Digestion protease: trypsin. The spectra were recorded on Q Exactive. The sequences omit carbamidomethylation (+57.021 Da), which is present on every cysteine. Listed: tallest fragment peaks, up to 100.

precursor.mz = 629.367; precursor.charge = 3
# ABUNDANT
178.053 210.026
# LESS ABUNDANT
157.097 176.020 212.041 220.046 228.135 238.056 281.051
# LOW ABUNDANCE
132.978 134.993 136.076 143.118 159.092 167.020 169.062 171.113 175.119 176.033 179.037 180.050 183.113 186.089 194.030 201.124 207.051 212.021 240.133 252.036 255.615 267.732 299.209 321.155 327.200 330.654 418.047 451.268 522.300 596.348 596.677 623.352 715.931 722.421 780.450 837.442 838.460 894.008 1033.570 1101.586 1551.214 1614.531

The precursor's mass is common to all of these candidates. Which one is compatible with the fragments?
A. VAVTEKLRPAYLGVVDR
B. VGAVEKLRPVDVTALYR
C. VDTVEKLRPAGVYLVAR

B fits best.

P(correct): 99%
Fragment ions: y1 (175.12), y3 (451.27), y4 (522.30), y5 (623.35), y6 (722.42), y7 (837.44), y9 (1033.57), y12++ (715.93), y13++ (780.45), y16++ (894.01), y16+++ (596.35), b2 (157.10), b3 (228.14), b4 (327.20), y2-NH3 (321.16), a4 (299.21), Imm-Y (136.08)